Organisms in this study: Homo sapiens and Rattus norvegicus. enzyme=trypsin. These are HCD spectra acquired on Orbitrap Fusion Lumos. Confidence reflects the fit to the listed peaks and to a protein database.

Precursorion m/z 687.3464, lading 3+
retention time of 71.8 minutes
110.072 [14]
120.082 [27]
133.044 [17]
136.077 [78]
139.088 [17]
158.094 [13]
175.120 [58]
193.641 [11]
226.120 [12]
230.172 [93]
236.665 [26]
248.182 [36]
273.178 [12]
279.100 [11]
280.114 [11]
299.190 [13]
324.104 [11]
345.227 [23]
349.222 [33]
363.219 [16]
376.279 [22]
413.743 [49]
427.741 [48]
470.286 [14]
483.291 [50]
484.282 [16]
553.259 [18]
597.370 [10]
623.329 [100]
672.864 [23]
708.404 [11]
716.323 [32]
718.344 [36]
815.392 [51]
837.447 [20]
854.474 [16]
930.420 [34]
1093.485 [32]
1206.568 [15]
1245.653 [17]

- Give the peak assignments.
  175.120 is y1+ +R | 553.259 is y4+ +C[Carbamidomethyl]FA | 716.323 is y5+ +Y | 815.392 is y6+ +V | 930.420 is y7+ +D | 1093.485 is y8+ +Y | 1206.568 is y9+ +L | 193.641 is b1++ +[TMT6plex]-R | 597.370 is b3+ +NP | 299.190 is b3++ | 363.219 is b4++ +Q | 854.474 is b5+ +E | 427.741 is b5++ | 484.282 is b6++ +L | 1245.653 is b8+ +YD | 623.329 is b8++ | 672.864 is b9++ +V | 158.094 is y1-NH3+ | 483.291 is b2-NH3+ | 708.404 is b4-NH3+ | 837.447 is b5-NH3+ | 226.120 is internal PQ | 279.100 is internal YD | 324.104 is internal YC[Carbamidomethyl] | 120.082 is imm(F) | 133.044 is imm(C(cam)) | 136.077 is imm(Y) | 230.172 is tag ion

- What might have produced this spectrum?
  [TMT6plex]-RNPQELYDVYC[Carbamidomethyl]FAR
How sure: 99%

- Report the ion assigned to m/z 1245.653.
  At m/z 1245.653 the ion is b8+, which denotes the first 8 residues (RNPQELYD), charge 1+.

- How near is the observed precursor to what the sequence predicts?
  Computed m/z 687.3456, giving +1.2 ppm error.